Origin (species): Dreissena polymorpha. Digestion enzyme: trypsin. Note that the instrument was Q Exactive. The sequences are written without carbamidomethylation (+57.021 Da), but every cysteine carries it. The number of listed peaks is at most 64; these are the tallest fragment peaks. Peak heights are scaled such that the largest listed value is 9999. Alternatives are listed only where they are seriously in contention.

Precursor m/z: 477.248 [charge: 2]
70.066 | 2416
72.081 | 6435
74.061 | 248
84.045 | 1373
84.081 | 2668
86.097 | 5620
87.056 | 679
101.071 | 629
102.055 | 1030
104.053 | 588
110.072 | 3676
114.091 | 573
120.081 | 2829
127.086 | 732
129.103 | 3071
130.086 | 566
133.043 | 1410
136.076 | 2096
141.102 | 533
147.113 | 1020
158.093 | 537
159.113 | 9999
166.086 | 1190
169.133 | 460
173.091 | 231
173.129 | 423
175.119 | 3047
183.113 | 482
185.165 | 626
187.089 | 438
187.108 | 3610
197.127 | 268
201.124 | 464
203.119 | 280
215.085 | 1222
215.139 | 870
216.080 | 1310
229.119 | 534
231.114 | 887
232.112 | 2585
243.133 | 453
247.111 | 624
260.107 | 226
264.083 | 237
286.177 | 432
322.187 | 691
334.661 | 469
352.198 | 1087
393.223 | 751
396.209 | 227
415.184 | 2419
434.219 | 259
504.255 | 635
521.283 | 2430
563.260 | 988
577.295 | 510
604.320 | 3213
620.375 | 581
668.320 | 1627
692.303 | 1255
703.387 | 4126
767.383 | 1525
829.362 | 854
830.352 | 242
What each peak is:
mz,ion
175.119,y1 +R
322.187,y2 +F
393.223,y3 +A
521.283,y4 +Q
668.320,y5 +M(ox)
334.661,y5²⁺
767.383,y6 +V
187.108,b2 +SV
286.177,b3 +V
158.093,y1-NH3
504.255,y4-NH3
604.320,y5-CH4SO
703.387,y6-CH4SO
159.113,a2
72.081,Imm-V
84.045,Imm-Q-NH3
101.071,Imm-Q
104.053,Imm-M
120.081,Imm-F
First choice: SVVM(ox)QAFR - 0.99
PTMs: oxidation on M4; Explained intensity: 48%; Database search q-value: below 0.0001; Protein's organism: Dreissena polymorpha; Measured neutral mass: 952.481 Da; Residues whose order the peaks leave open: S1-V2
Likely also present: CVELVHEEMQR (3+, m/z 477.22): b2 260.107, y3 434.219, y4 563.260, y5 692.303, y6 829.362